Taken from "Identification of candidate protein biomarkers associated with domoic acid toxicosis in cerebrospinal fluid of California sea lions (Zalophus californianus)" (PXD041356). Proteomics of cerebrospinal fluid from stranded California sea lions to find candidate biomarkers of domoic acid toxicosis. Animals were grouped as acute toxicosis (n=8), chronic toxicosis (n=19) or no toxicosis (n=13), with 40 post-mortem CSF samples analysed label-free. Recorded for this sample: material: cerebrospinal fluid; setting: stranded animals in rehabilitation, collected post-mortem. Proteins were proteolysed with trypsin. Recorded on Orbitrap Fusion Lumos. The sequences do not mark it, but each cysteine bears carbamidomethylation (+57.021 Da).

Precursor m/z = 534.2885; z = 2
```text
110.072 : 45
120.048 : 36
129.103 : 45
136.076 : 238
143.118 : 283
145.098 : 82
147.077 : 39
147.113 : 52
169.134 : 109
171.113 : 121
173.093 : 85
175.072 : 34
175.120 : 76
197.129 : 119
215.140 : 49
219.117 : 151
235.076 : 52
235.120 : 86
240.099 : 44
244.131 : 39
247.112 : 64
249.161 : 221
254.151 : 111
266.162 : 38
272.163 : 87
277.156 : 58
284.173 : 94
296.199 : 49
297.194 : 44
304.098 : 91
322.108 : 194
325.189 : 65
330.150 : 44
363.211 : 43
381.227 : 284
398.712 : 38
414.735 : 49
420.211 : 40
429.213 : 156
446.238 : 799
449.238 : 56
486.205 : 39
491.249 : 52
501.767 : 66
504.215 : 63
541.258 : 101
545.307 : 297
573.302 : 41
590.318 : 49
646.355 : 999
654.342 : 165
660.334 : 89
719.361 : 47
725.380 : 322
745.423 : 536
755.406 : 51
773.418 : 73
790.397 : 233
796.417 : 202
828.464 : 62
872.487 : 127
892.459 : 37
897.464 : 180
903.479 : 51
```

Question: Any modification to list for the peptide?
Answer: No modifications to list.

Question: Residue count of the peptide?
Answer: Peptide length = 10 residues.

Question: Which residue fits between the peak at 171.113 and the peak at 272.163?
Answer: The difference is 101.050, which corresponds to threonine (T), residue mass 101.048.

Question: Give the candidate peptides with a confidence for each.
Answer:
- GLTAALCPHK, probability 99%

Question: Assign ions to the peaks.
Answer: {"y6": 725.380, "y3": 381.227, "a2": 143.118, "y7": 796.417, "y8": 897.464, "y5": 654.342, "b2": 171.113, "b3-H2O": 254.151, "y4": 541.258, "y2": 284.173, "b3": 272.163, "b4-H2O": 325.189, "y8^2": 449.238, "y1": 147.113, "y1-H2O": 129.103, "imm. H": 110.072, "TAA internal": 244.131, "y7^2": 398.712, "y2-H2O": 266.162}
Another precursor seems to contribute: YLAEVASGEK [z=2] - b2 277.156, y4 420.211, y5 491.249, y6 590.318, y7 719.361, y8 790.397, y9 903.479